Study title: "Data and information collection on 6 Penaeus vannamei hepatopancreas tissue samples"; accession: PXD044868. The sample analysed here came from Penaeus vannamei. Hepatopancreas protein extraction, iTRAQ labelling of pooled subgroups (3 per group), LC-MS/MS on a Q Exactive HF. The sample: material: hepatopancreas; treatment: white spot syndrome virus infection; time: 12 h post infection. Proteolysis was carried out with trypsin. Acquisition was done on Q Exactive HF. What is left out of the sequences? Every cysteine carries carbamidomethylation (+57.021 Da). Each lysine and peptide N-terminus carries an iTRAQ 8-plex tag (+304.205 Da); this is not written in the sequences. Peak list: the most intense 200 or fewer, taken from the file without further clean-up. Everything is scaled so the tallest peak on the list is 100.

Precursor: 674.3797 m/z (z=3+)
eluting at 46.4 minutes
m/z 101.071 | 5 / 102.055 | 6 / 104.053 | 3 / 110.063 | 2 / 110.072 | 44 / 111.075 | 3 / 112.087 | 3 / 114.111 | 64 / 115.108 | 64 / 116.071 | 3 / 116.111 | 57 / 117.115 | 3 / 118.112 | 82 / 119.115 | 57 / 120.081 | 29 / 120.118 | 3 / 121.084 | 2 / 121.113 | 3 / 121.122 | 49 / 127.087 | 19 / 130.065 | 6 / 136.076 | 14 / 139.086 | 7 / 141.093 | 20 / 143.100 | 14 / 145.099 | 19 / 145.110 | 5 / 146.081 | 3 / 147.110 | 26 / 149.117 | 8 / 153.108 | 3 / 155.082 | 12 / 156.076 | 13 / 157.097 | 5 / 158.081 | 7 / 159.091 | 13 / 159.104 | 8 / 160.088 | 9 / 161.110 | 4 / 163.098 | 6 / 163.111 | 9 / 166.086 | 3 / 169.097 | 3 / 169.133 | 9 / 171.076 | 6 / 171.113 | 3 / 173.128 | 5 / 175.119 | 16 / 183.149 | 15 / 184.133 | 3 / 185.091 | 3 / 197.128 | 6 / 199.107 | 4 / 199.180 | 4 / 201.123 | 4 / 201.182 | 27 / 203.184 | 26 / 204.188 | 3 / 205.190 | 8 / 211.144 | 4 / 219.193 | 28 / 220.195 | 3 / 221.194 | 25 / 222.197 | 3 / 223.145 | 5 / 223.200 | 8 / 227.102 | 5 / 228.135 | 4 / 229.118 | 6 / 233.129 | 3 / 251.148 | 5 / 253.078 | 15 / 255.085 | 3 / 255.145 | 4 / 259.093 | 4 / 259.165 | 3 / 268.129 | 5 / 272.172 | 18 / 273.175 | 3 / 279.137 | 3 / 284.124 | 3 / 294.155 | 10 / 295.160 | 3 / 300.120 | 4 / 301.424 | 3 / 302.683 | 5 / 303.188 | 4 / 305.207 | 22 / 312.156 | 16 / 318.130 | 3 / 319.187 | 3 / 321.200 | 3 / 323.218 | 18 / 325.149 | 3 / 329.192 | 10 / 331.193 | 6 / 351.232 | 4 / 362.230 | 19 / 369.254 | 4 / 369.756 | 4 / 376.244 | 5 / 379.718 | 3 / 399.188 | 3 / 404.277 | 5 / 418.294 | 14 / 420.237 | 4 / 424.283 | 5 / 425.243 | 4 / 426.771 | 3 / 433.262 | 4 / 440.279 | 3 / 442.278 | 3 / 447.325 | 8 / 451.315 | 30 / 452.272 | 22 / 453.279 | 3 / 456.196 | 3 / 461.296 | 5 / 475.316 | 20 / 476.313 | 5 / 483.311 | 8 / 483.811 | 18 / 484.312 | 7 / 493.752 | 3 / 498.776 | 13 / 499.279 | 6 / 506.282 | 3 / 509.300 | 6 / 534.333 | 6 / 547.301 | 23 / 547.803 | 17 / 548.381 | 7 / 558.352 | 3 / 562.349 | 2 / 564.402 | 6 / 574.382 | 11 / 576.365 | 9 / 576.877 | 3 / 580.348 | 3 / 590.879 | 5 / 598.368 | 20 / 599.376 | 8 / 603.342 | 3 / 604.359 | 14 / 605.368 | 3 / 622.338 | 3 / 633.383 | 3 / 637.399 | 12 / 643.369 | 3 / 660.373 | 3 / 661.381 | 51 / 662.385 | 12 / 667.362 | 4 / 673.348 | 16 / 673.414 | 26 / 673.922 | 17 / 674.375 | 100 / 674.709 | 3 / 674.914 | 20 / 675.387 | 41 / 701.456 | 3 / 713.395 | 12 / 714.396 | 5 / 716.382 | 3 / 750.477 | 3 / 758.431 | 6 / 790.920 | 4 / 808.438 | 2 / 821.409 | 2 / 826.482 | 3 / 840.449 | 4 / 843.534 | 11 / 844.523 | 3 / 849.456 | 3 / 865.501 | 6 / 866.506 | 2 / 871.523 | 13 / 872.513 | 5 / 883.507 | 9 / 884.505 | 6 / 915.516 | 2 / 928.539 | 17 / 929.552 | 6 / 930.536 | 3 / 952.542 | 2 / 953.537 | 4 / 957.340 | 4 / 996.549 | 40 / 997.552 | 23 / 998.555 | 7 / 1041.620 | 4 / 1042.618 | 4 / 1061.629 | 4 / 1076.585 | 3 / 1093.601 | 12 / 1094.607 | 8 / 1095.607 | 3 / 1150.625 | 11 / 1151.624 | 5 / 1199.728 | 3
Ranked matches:
  GIEGPIGPP[+15.9949]GIDGVLGPR (90%)
Monoisotopic mass: 2020.1260 Da; Backbone bonds with an ion: 16 of 17; Protein match: Collagen alpha chain CG42342 (C7M84_022747, A0A423U5V7); Position in protein: 188-205; Observed mass: 2020.117 Da
Fragment annotation:
- imm E, 102.055
- imm R-NH3, 112.087
- reporter ion, 114.111
- reporter ion, 115.108
- reporter ion, 116.111
- reporter ion, 117.115
- reporter ion, 118.112
- reporter ion, 119.115
- reporter ion, 120.118
- reporter ion, 121.113
- reporter ion, 121.122
- y1, 175.119
- y2-NH3, 255.145
- int(GPP[+15.9949]), 268.129
- y2, 272.172
- y2 13C, 273.175
- int(EGP), 284.124
- int(GPP[+15.9949]G), 325.149
- y3, 329.192
- b1, 362.230
- int(P[+15.9949]GID), 399.188
- y4-NH3, 425.243
- y4, 442.278
- a2, 447.325
- b2, 475.316
- y10++, 498.776
- y10++ 13C, 499.279
- y11++, 547.301
- y11++ 13C, 547.803
- a3, 576.365
- y6, 598.368
- y6 13C, 599.376
- b3, 604.359
- b3 13C, 605.368
- a4, 633.383
- b4-H2O, 643.369
- b4, 661.381
- b4 13C, 662.385
- y7, 713.395
- y7 13C, 714.396
- b5, 758.431
- y8, 826.482
- y9-H2O, 865.501
- y9-H2O 13C, 866.506
- b6, 871.523
- y9, 883.507
- y9 13C, 884.505
- b7, 928.539
- y10, 996.549
- y10 13C, 997.552
- y10 13C2, 998.555
- y11-NH3, 1076.585
- y11, 1093.601
- y11 13C, 1094.607
- y11 13C2, 1095.607
- y12, 1150.625
- y12 13C, 1151.624